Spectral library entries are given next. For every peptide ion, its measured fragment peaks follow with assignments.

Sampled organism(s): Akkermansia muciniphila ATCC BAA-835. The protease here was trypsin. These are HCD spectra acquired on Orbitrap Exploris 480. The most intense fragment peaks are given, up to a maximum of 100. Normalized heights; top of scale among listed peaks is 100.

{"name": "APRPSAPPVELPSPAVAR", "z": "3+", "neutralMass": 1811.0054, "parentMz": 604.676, "data": [[102.055,5,"immonium E"],[104.016,16],[106.013,3],[110.071,4],[120.081,4],[129.102,39],[129.114,3,"immonium R"],[130.086,12],[136.075,5],[141.102,4,"a(2)"],[147.059,3],[147.113,39],[157.110,3,"y(1)-18"],[169.097,7,"b(2)"],[175.120,4,"y(1)"],[185.092,6],[186.124,3],[197.130,2],[200.140,3],[218.150,10],[218.824,3],[223.108,8],[234.146,8],[254.161,3],[256.129,4],[257.162,5,"y(5)(2+)"],[259.112,6],[270.193,7],[271.139,7],[297.191,6],[298.173,5],[315.203,91],[339.191,14,"b(7)(2+)"],[344.203,3],[347.229,4],[347.707,5],[349.203,8,"y(7)(2+)"],[370.211,5],[372.195,8],[384.224,5],[387.717,12,"b(8)(2+)"],[388.223,4],[402.235,30],[404.249,5],[423.227,4],[437.249,6,"b(9)(2+)"],[438.761,13],[447.766,8],[459.224,3],[460.246,3],[470.288,4],[487.786,3],[498.286,20],[501.773,6,"b(10)(2+)"],[513.313,10,"y(5)"],[515.319,7],[538.273,26],[558.327,3],[580.322,17,"b(6)"],[582.320,3],[587.334,3],[589.861,5],[595.861,22],[596.353,22],[600.345,6,"y(6)"],[613.379,8],[616.848,3,"y(12)(2+)"],[666.418,7],[677.379,3,"b(7)"],[687.324,3],[694.404,32],[697.399,49,"y(7)"],[711.446,10],[716.348,4],[716.857,13],[726.462,13],[766.390,4],[779.503,16],[792.435,3],[801.885,3],[807.491,40],[810.475,6,"y(8)"],[839.551,12],[850.542,4],[864.512,3],[866.534,19],[873.498,4,"b(9)"],[876.511,20],[894.524,100],[894.746,4],[929.447,3],[939.534,14,"y(9)"],[1002.534,19,"b(10)"],[1034.620,11],[1052.619,5],[1062.612,37],[1080.624,7],[1115.622,4,"b(11)"],[1149.677,3],[1237.530,4]]}
Chance of being right: 99%

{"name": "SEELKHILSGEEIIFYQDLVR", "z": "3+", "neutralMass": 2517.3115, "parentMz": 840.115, "data": [[101.071,4,"immonium Q"],[102.055,8,"immonium E"],[104.502,4],[110.071,11,"immonium H"],[120.081,26,"immonium F"],[129.102,31],[136.076,31,"immonium Y"],[141.102,4],[155.081,5],[175.119,13,"y(1)"],[181.097,10],[187.071,4,"internal GE"],[189.087,8,"a(2)"],[197.129,4],[199.180,4],[200.140,4],[215.140,4],[217.082,14,"b(2)"],[217.136,4],[226.119,4],[233.165,6,"internal IF-28"],[240.134,4],[261.160,4,"internal IF"],[272.170,5],[275.103,5],[283.142,5],[292.130,36,"internal YQ"],[346.125,10,"b(3)"],[359.173,4],[387.272,7,"y(3)"],[391.195,5],[403.145,6,"internal SGEE"],[443.223,4],[502.300,11,"y(4)"],[516.228,5],[598.410,23],[612.316,18,"b(11)(2+)"],[630.358,25,"y(5)"],[662.843,11],[667.834,8,"b(12)-18(2+)"],[668.331,9,"b(12)-17(2+)"],[676.839,68,"b(12)(2+)"],[706.351,8,"b(6)-18"],[710.876,4],[711.492,4],[715.882,4],[719.384,13],[724.370,9,"b(6)"],[733.381,34,"b(13)(2+)"],[734.372,9],[750.367,4],[766.382,4],[771.438,9],[775.922,4],[776.395,4,"y(6)-17"],[784.420,6],[789.934,6],[790.424,7],[793.422,55,"y(6)"],[807.419,4],[826.434,4],[831.432,4],[831.926,6],[832.438,4,"y(14)-18(2+)"],[834.452,6],[834.763,4],[837.445,13,"b(7)"],[879.442,4],[885.083,5],[894.472,5],[895.448,4],[911.583,7],[918.121,6],[918.443,5],[932.498,4],[940.490,100,"y(7)"],[950.530,15,"b(8)"],[953.238,6],[953.487,14],[967.482,4],[990.165,7],[990.487,7],[998.517,4],[1007.541,7],[1034.511,5],[1037.553,5,"b(9)"],[1053.573,53,"y(8)"],[1058.633,10],[1124.562,4],[1136.588,4],[1166.655,12,"y(9)"],[1173.544,4],[1174.549,5],[1223.615,5,"b(11)"],[1238.281,4],[1238.600,5],[1258.646,4],[1295.692,8,"y(10)"],[1352.674,13,"b(12)"],[1465.755,8,"b(13)"]]}
Chance of being right: 99%

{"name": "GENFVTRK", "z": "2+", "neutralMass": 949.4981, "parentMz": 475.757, "data": [[101.071,15],[102.055,15,"immonium E"],[110.071,50],[112.087,9,"immonium R-17"],[115.086,9],[116.071,7],[120.081,49,"immonium F"],[129.102,61,"y(1)-18"],[130.086,23,"y(1)-17"],[136.076,12],[141.066,27],[143.118,8],[147.113,27,"y(1)"],[158.092,12],[159.076,52,"a(2)"],[171.113,8],[173.128,25],[175.119,45],[187.071,47,"b(2)"],[191.118,7],[201.123,8],[221.129,7],[230.635,7],[234.124,21],[271.104,18],[272.137,11],[276.166,8],[301.115,23,"b(3)"],[303.215,8,"y(2)"],[325.702,7,"y(5)(2+)"],[347.168,17],[348.166,36],[360.230,8],[361.239,30],[374.213,12,"y(6)-17(2+)"],[375.232,10],[382.723,29,"y(6)(2+)"],[385.198,7],[388.746,10],[395.714,11],[398.222,7],[399.201,8],[400.193,7],[404.262,50,"y(3)"],[412.727,8],[413.230,9],[418.204,11],[418.715,10],[420.192,7],[429.244,8],[432.239,8],[438.239,9,"y(7)-18(2+)"],[441.231,20],[442.215,10],[453.234,7],[454.235,9],[454.565,28],[454.900,9],[458.254,100],[458.740,8],[459.240,76],[467.237,8],[467.739,9],[470.920,10],[482.734,9],[502.233,8],[503.329,78,"y(4)"],[515.296,13],[519.270,8],[522.302,10],[525.778,15],[526.277,26],[527.254,11],[546.763,23],[548.290,10],[564.289,7],[615.294,24],[627.325,7],[627.830,11],[636.352,12],[638.292,7],[646.355,26],[647.327,11],[650.399,57,"y(5)"],[652.355,10],[656.293,11],[660.379,7],[665.820,8],[675.314,18],[691.392,13],[691.852,8],[747.419,19,"y(6)-17"],[749.381,14],[750.397,9],[764.443,61,"y(6)"],[776.479,9],[804.493,17],[805.449,7],[822.457,9],[889.487,7]]}
Chance of being right: 99%